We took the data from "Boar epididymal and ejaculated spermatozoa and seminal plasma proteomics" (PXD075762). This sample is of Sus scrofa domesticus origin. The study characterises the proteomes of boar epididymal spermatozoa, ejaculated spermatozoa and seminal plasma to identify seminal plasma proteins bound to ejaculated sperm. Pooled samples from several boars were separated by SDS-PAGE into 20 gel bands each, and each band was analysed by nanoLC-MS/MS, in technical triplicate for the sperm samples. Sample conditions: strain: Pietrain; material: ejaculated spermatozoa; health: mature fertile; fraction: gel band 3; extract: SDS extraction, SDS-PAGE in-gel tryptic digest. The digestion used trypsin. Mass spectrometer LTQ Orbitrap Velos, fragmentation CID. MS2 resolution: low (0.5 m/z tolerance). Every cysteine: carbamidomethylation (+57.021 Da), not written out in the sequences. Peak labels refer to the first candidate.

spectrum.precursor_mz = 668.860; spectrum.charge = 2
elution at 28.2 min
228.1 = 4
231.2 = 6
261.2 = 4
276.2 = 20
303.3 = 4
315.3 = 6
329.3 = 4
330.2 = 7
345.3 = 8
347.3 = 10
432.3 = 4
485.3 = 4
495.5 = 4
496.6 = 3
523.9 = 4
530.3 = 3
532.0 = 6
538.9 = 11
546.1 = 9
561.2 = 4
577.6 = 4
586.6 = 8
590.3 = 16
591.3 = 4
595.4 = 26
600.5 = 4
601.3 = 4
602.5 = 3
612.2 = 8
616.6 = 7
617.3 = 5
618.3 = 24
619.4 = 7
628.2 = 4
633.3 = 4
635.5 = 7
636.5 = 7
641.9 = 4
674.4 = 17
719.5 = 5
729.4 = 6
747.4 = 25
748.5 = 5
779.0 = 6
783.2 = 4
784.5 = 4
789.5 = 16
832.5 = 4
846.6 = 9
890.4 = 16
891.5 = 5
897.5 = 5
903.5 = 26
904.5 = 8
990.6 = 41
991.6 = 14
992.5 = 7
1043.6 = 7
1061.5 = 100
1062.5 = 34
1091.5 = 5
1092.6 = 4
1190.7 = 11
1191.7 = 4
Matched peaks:
345.3  y3
561.2  y5
618.3  y6
747.4  y7
846.6  y8
903.5  y9
990.6  y10
1061.5  y11
595.4  y12²⁺
276.2  b2
347.3  b3
590.3  b6
719.5  b7
1091.5  b11
1190.7  b12
228.1  y2-H2O
601.3  y6-NH3
729.4  y7-H2O
1043.6  y11-H2O
329.3  b3-H2O
330.2  b3-NH3
591.3  b6 M+1
619.4  y6 M+1
748.5  y7 M+1
904.5  y9 M+1
991.6  y10 M+1
1062.5  y11 M+1
1092.6  b11 M+1
1191.7  b12 M+1
ID: FKASGVEGTDVVK
Reliability: very strong
Modifications: none
Elemental formula: C59H97N15O20
Calculated mass: 1335.7034 Da